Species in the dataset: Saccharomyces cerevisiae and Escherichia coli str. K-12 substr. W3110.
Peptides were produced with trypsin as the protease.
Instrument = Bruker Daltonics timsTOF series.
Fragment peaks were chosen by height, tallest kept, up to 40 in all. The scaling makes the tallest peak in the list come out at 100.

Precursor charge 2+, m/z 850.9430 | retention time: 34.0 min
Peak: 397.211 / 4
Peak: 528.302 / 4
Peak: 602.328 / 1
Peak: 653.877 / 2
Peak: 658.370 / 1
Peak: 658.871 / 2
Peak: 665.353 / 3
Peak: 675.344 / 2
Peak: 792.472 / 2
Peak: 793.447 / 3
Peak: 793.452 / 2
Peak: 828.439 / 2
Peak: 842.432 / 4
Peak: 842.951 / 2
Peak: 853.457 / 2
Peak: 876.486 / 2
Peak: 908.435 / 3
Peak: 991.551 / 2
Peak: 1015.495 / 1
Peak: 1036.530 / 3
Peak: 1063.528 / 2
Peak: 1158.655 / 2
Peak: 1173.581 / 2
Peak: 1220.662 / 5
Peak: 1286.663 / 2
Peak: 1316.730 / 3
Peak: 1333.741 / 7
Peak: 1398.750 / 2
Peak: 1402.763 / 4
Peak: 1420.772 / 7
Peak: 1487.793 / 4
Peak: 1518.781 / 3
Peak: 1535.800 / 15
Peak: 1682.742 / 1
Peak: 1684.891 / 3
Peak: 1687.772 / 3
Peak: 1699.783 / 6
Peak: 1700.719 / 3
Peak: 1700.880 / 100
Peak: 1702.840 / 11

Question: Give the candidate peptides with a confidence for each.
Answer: DVSLLHKPTTQISDF [firm, 99%]

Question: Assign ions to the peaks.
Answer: 1700.880 is p; 1535.800 is b14; 1333.741 is b12; 1420.772 is b13; 1220.662 is b11; 842.432 is p-NH3^2+; 397.211 is b4-H2O; 1402.763 is b13-H2O; 528.302 is b5; 665.353 is b6; 908.435 is y8; 1036.530 is y9; 1316.730 is b12-NH3; 1518.781 is b14-NH3; 793.452 is b7; 1286.663 is y11; 1173.581 is y10; 991.551 is b9; 658.871 is b12-NH3^2+; 602.328 is b11-NH3^2+; 658.370 is b12-H2O^2+

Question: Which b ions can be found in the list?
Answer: b5, b6, b7, b9, b11, b12, b13 and b14.